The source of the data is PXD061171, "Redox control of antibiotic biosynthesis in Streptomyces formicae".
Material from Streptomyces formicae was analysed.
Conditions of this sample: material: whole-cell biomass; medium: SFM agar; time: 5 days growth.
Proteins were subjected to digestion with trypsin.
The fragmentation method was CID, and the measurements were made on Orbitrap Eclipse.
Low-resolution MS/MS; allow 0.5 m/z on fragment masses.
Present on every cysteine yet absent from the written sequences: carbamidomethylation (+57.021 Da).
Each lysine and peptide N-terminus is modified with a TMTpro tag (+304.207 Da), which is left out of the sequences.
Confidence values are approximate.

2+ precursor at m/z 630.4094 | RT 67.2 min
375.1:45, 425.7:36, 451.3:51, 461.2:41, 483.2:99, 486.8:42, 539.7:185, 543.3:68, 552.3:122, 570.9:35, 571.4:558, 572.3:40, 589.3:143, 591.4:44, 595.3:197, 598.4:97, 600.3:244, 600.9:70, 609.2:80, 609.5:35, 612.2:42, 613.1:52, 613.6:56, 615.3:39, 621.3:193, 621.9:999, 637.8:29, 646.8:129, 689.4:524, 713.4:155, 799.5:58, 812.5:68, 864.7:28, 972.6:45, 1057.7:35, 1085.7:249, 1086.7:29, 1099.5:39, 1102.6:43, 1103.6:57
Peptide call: RLDALVLR 90%
Mods: only the fixed ones | Precursor error: -0.3 ppm | Intensity explained: 35% | Organism: Streptomyces formicae | Order not fixed by the main ion series: L2-D3, A4-V6
Ion assignments:
- y5, 571.4
- y7, 799.5
- b1, 461.2
- b3, 689.4
- b6, 972.6
- b7, 1085.7
- a7, 1057.7
- precursor-H2O(2+), 621.3
- y5 iso1, 572.3
- b7 iso1, 1086.7